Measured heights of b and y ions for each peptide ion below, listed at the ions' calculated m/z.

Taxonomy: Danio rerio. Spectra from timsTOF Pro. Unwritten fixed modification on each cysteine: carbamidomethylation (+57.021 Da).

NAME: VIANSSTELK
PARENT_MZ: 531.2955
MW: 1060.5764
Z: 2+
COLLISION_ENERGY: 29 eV
| peak_mz | abundance | label |
| --- | --- | --- |
| 260.197 | 31 | y2 |
| 284.197 | 20 | b3 |
| 389.239 | 62 | y3 |
| 398.240 | 29 | b4 |
| 485.272 | 30 | b5 |
| 490.287 | 30 | y4 |
| 577.319 | 23 | y5 |
| 664.351 | 31 | y6 |
| 778.394 | 28 | y7 |
| 849.431 | 100 | y8 |
| 915.478 | 15 | b9 |
| 962.515 | 17 | y9 |

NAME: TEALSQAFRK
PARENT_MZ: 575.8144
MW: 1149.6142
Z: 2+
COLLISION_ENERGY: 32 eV
| peak_mz | abundance | label |
| --- | --- | --- |
| 231.098 | 33 | b2 |
| 302.135 | 100 | b3 |
| 303.214 | 26 | y2 |
| 415.219 | 15 | b4 |
| 450.282 | 21 | y3 |
| 502.251 | 4 | b5 |
| 521.319 | 54 | y4 |
| 630.309 | 6 | b6 |
| 649.378 | 39 | y5 |
| 736.410 | 33 | y6 |
| 848.415 | 5 | b8 |
| 849.494 | 21 | y7 |
| 920.531 | 8 | y8 |
| 1004.516 | 12 | b9 |
| 1049.574 | 4 | y9 |

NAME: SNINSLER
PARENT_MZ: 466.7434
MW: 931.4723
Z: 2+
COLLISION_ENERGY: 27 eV
| peak_mz | abundance | label |
| --- | --- | --- |
| 202.082 | 51 | b2 |
| 304.162 | 60 | y2 |
| 417.246 | 37 | y3 |
| 429.209 | 41 | b4 |
| 504.278 | 34 | y4 |
| 618.321 | 100 | y5 |
| 731.405 | 14 | y6 |

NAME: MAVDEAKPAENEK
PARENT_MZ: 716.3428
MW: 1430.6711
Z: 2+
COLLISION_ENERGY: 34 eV
| peak_mz | abundance | label |
| --- | --- | --- |
| 276.155 | 22 | y2 |
| 302.153 | 36 | b3 |
| 390.198 | 51 | y3 |
| 417.180 | 28 | b4 |
| 519.241 | 23 | y4 |
| 546.223 | 44 | b5 |
| 590.278 | 53 | y5 |
| 617.260 | 24 | b6 |
| 687.331 | 100 | y6 |
| 815.426 | 27 | y7 |
| 886.463 | 11 | y8 |
| 1042.487 | 9 | b10 |
| 1130.532 | 28 | y10 |

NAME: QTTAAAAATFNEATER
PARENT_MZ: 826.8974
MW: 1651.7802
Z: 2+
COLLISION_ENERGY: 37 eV
| peak_mz | abundance | label |
| --- | --- | --- |
| 230.114 | 51 | b2 |
| 304.162 | 26 | y2 |
| 331.161 | 34 | b3 |
| 405.209 | 61 | y3 |
| 473.235 | 44 | b5 |
| 476.246 | 68 | y4 |
| 544.273 | 14 | b6 |
| 605.289 | 52 | y5 |
| 615.310 | 30 | b7 |
| 686.347 | 43 | b8 |
| 719.332 | 100 | y6 |
| 787.394 | 51 | b9 |
| 866.400 | 13 | y7 |
| 934.463 | 29 | b10 |
| 967.448 | 29 | y8 |
| 1038.485 | 94 | y9 |
| 1109.522 | 26 | y10 |
| 1180.559 | 58 | y11 |
| 1322.634 | 42 | y13 |
| 1423.681 | 12 | y14 |

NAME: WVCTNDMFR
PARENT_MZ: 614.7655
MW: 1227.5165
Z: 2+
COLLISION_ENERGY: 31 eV
| peak_mz | abundance | label |
| --- | --- | --- |
| 286.155 | 50 | b2 |
| 322.187 | 39 | y2 |
| 446.186 | 44 | b3 |
| 453.228 | 56 | y3 |
| 547.233 | 10 | b4 |
| 568.255 | 71 | y4 |
| 682.298 | 22 | y5 |
| 776.303 | 9 | b6 |
| 783.345 | 45 | y6 |
| 943.376 | 100 | y7 |
| 1042.444 | 37 | y8 |

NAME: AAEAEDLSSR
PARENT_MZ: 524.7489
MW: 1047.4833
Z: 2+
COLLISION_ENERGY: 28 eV
| peak_mz | abundance | label |
| --- | --- | --- |
| 272.124 | 85 | b3 |
| 343.161 | 76 | b4 |
| 349.183 | 81 | y3 |
| 462.267 | 46 | y4 |
| 472.204 | 94 | b5 |
| 577.294 | 78 | y5 |
| 587.231 | 44 | b6 |
| 706.337 | 100 | y6 |
| 777.374 | 96 | y7 |
| 906.416 | 80 | y8 |